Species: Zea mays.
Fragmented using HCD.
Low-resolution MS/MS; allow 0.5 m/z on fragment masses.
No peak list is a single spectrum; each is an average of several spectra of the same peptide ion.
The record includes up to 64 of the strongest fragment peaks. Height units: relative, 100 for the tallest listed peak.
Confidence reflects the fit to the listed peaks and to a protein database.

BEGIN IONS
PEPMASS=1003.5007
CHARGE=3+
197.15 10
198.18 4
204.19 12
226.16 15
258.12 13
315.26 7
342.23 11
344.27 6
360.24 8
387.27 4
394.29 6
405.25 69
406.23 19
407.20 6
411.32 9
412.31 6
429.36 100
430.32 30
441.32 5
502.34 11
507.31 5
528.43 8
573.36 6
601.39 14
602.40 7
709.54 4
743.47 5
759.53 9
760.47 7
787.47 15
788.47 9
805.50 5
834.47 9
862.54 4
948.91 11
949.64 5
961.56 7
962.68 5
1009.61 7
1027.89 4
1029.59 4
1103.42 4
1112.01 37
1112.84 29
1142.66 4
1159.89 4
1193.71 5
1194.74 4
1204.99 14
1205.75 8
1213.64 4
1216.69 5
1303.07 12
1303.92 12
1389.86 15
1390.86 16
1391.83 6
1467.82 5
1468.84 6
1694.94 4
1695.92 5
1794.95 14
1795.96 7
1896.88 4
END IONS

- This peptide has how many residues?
  Number of residues: 29.

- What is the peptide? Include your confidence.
  C[Carbamidomethyl]PFPVWPASAPNTGHPVLAGGGFYVPQGK
Confidence in the match: 0.99

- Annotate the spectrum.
  - y2, 204.19
- b2, 258.12
- y3-NH3, 315.26
- b3-H2O, 387.27
- b6++, 394.29
- b3, 405.25
- b3 13C, 406.23
- y4-H2O, 411.32
- y4, 429.36
- y4 13C, 430.32
- b4, 502.34
- y5, 528.43
- a5, 573.36
- b5, 601.39
- b5 13C, 602.40
- a6, 759.53
- b6, 787.47
- b6 13C, 788.47
- y19++, 948.91
- y10, 1009.61
- y21++, 1027.89
- y23++, 1112.01
- b23++, 1159.89
- y12, 1193.71
- y12 13C, 1194.74
- y24++, 1204.99
- y26++, 1303.07
- y14, 1389.86

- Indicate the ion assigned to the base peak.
  The ion observed at m/z 429.36 is y4. It represents the last 4 residues (PQGK), charge 1+.